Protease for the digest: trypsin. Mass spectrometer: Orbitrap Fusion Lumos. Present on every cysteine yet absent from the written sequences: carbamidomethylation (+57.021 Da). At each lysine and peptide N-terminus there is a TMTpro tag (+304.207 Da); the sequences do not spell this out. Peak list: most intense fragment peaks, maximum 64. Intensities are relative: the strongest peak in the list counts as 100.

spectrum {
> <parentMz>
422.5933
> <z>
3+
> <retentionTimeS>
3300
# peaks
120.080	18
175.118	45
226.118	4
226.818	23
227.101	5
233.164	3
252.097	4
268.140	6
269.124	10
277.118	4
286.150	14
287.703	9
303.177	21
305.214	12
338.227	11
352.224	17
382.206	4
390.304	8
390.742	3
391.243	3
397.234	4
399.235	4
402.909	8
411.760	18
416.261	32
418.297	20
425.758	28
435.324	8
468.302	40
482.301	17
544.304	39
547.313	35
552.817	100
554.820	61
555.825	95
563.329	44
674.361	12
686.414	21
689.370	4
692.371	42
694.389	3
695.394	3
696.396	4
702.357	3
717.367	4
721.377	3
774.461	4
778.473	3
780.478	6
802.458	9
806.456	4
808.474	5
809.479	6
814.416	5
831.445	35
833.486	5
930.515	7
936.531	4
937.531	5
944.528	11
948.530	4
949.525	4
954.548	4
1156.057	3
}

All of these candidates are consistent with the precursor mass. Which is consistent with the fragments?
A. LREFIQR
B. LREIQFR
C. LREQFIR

Choice A, LREFIQR. A count of matched b and y ions gives 10 for A, 6 for B and 7 for C.

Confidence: confident, 99%
What each peak is:
y1: 175.118
y2: 303.177
y3: 416.261
y4: 563.329
y5: 692.371
b1: 418.297
b2^2: 287.703
b3^2: 352.224
b4^2: 425.758
b5^2: 482.301
y2-NH3: 286.150
y3-NH3: 399.235
y5-H2O: 674.361
y6-NH3: 831.445
b3-NH3: 686.414
b4-NH3: 833.486
a1: 390.304
imm. F: 120.080
intact tag: 305.214